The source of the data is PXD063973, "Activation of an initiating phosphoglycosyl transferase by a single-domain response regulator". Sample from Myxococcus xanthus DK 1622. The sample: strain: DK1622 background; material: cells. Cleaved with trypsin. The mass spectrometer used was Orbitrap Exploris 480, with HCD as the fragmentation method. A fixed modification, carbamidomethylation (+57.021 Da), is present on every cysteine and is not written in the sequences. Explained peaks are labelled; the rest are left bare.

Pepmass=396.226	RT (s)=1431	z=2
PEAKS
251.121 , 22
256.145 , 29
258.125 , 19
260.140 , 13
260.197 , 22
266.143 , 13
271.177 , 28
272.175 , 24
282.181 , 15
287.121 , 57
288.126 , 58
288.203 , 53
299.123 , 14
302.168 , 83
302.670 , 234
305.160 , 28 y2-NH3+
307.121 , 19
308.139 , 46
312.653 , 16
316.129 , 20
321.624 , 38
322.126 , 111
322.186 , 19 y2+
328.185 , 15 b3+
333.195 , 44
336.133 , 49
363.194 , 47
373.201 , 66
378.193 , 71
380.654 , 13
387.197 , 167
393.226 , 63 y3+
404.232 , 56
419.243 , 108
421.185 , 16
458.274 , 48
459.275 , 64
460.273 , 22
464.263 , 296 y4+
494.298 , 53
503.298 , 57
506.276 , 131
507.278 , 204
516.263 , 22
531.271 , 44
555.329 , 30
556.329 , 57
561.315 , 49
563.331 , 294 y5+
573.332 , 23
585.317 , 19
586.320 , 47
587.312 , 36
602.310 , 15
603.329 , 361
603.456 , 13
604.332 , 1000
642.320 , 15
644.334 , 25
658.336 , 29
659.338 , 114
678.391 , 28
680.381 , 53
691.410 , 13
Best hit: DLVAAFR, probability 90%
Modifications: none
Monoisotopic mass: 790.4337 Da
Bonds covered: 4 of 6
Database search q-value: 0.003
Observed mass: 790.437 Da